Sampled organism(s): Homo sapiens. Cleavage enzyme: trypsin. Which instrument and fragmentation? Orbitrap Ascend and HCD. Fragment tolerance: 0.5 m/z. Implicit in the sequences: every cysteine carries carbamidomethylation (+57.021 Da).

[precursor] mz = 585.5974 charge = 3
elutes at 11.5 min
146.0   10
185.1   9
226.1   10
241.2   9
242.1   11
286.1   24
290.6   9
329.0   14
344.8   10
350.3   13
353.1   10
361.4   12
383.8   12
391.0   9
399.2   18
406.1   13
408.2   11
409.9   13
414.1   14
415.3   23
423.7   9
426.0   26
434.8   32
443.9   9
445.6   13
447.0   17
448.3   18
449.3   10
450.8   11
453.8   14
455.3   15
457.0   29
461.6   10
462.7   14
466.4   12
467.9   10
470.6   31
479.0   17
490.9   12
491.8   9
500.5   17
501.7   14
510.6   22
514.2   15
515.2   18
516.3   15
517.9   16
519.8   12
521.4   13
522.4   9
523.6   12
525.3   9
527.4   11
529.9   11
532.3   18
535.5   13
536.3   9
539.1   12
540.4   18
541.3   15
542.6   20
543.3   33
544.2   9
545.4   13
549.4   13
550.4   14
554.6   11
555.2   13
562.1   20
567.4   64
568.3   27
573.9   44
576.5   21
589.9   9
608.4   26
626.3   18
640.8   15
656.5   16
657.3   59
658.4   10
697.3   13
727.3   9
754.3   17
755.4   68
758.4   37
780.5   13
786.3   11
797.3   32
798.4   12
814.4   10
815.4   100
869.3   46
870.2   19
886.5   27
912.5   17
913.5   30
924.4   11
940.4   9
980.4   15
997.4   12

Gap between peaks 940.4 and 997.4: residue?
With a residue mass of 57.0, glycine (G) matches the gap of 57.0.

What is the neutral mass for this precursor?
With 1.00728 as the proton mass, (m/z − 1.00728) × 3 = 1753.770 Da.

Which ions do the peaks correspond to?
{"185.1": "y1 +R[+10.0083]", "286.1": "y2 +T", "415.3": "y3 +E", "543.3": "y4 +Q", "657.3": "y5 +N", "758.4": "y6 +T", "815.4": "y7 +G", "886.5": "y8 +A", "443.9": "y8^2", "353.1": "b3 +EGR[+10.0083]", "626.3": "b6 +GES", "755.4": "b7 +E", "869.3": "b8 +N", "940.4": "b9 +A", "470.6": "b9^2", "997.4": "b10 +G", "525.3": "y4-H2O", "434.8": "y8-H2O^2 or b8^2", "544.2": "y4 13C", "658.4": "y5 13C", "870.2": "b8 13C"}

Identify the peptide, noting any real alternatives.
EGR[+10.0083]GESENAGTNQETR[+10.0083] - very strong, 99%

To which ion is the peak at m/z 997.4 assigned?
The peak at m/z 997.4 comes from b10, that is, the first 10 residues (EGRGESENAG), charge 1+.

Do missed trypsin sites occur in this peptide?
None were missed.

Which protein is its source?
Serine/arginine-rich splicing factor 4 (SRSF4, Q08170), residues 426 to 441.

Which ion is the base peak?
That's y7 at m/z 815.4, in other words the last 7 residues (GTNQETR), charge 1+.